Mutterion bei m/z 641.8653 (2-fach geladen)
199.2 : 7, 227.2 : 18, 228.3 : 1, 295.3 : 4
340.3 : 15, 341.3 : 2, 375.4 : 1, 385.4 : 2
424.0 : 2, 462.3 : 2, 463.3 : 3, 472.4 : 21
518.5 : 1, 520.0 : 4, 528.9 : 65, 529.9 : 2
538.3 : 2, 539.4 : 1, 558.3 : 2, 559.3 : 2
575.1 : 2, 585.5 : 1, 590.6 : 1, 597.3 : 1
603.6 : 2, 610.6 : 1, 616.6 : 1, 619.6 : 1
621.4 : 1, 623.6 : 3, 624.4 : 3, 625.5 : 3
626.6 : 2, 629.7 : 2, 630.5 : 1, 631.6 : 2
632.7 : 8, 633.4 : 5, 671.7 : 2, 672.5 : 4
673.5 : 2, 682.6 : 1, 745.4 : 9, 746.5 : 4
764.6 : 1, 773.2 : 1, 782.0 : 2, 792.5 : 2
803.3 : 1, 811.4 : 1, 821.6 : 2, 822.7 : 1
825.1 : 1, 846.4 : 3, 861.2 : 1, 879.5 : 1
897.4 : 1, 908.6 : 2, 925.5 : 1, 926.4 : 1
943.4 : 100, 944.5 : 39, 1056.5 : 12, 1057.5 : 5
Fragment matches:
199.2	a2
227.2	b2
340.3	b3
463.3	y8-18^2
472.4	y8^2
520.0	y9-18^2
528.9	y9^2
538.3	b5
745.4	y6
746.5	y6 iso1
821.6	b7
822.7	b7 iso1
846.4	y7
943.4	y8
944.5	y8 iso1
1056.5	y9
1057.5	y9 iso1
First choice: LLLPTPWSPMK, 0.99
Formula: C62H99N13O14S | Theoretical neutral mass: 1281.7155 Da | Mass error: +0.4 ppm | Matched intensity: 78% | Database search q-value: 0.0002 | Measured neutral mass: 1281.716 Da | Stretches of unproven order: P6-W7, S8-K11

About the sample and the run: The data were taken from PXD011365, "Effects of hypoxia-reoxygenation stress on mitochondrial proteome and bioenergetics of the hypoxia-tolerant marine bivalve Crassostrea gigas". The sample under study is from Magallana gigas. Experimental condition: material: gill mitochondria; extract: phosphoprotein-enriched mitochondrial proteins. Digestion: trypsin. Fragment tolerance: 0.5 m/z.